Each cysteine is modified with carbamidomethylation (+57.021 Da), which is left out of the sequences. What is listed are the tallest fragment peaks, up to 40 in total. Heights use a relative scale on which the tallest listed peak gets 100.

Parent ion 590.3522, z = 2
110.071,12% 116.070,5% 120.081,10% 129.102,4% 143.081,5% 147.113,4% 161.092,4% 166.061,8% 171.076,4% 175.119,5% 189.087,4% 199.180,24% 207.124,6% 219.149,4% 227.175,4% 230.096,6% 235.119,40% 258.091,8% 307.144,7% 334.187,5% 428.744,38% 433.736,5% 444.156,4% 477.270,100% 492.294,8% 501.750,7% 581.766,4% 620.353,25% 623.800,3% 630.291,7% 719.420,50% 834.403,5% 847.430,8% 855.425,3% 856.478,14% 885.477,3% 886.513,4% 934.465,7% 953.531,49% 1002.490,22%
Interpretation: LIPHVQVFAR
P(correct): 99%
Modifications: none; Elemental formula: C56H90N16O12; Mass error: -2.2 ppm; Matched intensity: 73%; Cleavages seen: 6 of 9; Protein's organism: Homo sapiens; Observed mass: 1178.690 Da; Stretches of unproven order: V7-A9
Matched peaks:
110.071,12% [H immonium] 116.070,5% [unknown] 120.081,10% [F immonium] 129.102,4% [unknown] 143.081,5% [unknown] 147.113,4% [unknown] 161.092,4% [unknown] 166.061,8% [unknown] 171.076,4% [unknown] 175.119,5% [y1+] 189.087,4% [unknown] 199.180,24% [a2+] 207.124,6% [internal PH-CO] 219.149,4% [unknown] 227.175,4% [b2+] 230.096,6% [unknown] 235.119,40% [internal PH] 258.091,8% [unknown] 307.144,7% [unknown] 334.187,5% [internal PHV] 428.744,38% [y7++] 433.736,5% [unknown] 444.156,4% [unknown] 477.270,100% [y8++] 492.294,8% [y4+] 501.750,7% [unknown] 581.766,4% [unknown] 620.353,25% [y5+] 623.800,3% [unknown] 630.291,7% [unknown] 719.420,50% [y6+] 834.403,5% [unknown] 847.430,8% [unknown] 855.425,3% [unknown] 856.478,14% [y7+] 885.477,3% [unknown] 886.513,4% [unknown] 934.465,7% [unknown] 953.531,49% [y8+] 1002.490,22% [unknown]

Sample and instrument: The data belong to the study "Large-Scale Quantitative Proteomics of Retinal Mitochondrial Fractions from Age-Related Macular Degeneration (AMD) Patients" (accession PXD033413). organism=Homo sapiens. Recorded for this sample: material: retinal pigment epithelium, organelle-enriched fraction; clinical group: no AMD (Minnesota Grading System stage 1). Proteins were digested with trypsin. Mass spectrometer: Orbitrap Fusion Lumos.